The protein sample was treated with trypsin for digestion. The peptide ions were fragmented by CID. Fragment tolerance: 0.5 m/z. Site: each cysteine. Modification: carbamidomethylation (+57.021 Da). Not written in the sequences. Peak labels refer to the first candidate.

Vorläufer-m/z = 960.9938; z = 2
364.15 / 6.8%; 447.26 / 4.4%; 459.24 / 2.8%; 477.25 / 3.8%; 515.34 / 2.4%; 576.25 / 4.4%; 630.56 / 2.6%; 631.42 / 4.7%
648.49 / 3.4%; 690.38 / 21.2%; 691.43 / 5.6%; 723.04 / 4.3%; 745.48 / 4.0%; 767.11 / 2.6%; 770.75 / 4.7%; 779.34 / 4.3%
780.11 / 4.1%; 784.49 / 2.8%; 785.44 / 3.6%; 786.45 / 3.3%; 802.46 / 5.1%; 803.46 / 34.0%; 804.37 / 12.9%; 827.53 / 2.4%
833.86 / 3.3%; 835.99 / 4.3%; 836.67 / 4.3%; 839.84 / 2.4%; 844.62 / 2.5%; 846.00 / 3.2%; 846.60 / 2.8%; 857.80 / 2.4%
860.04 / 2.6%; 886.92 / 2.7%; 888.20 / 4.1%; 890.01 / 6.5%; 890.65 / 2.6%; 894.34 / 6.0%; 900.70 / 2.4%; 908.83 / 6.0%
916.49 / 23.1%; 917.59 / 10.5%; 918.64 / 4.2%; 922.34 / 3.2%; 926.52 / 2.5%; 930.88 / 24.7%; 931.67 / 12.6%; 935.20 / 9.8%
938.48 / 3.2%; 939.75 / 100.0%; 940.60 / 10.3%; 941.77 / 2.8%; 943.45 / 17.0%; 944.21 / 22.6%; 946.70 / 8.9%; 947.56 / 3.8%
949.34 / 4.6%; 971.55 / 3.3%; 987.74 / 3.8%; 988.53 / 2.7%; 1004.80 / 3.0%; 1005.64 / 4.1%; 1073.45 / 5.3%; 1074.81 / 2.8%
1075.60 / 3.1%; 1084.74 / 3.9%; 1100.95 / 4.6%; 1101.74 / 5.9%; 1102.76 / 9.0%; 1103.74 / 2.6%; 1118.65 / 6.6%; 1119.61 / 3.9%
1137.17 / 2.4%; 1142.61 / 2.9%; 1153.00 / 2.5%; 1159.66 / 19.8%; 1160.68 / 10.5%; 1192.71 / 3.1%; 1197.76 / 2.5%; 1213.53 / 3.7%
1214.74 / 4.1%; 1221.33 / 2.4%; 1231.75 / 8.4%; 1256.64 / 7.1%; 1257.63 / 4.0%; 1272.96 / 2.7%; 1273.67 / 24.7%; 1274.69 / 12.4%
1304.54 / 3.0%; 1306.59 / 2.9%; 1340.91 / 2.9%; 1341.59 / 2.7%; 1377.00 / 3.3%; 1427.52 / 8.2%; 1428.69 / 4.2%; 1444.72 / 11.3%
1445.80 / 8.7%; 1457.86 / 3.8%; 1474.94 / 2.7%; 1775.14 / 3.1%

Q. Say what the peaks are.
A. 364.15 b3+, 447.26 y4+, 459.24 b4-H2O+, 477.25 b4+, 576.25 y5+, 630.56 b5-H2O+, 631.42 b5-NH3+, 648.49 b5+, 690.38 y6+, 691.43 y6+ isotope, 745.48 b6-NH3+, 785.44 y7-H2O+, 802.46 b7-NH3+, 803.46 y7+, 804.37 y7+ isotope, 835.99 y14++, 916.49 y8+, 917.59 y8+ isotope, 1005.64 b8+, 1102.76 y9+, 1103.74 y9+ isotope, 1118.65 b9+, 1119.61 b9+ isotope, 1142.61 y10-NH3+, 1159.66 y10+, 1160.68 y10+ isotope, 1214.74 b10-NH3+, 1231.75 b10+, 1256.64 y11-NH3+, 1257.63 y11-NH3+ isotope, 1273.67 y11+, 1274.69 y11+ isotope, 1444.72 y12+, 1445.80 y12+ isotope, 1457.86 b12-NH3+, 1474.94 b12+

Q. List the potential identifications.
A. SYLIK[Carbamyl]NGWILNENGEK (90%)

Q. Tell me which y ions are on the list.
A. y4, y5, y6, y7, y8, y9, y10, y11, y12 and y14.

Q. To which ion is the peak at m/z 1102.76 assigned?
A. m/z 1102.76 is y9+: the last 9 residues (WILNENGEK), charge 1+.

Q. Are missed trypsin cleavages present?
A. No site was missed.

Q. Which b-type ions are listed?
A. b3, b4, b5, b8, b9, b10 and b12.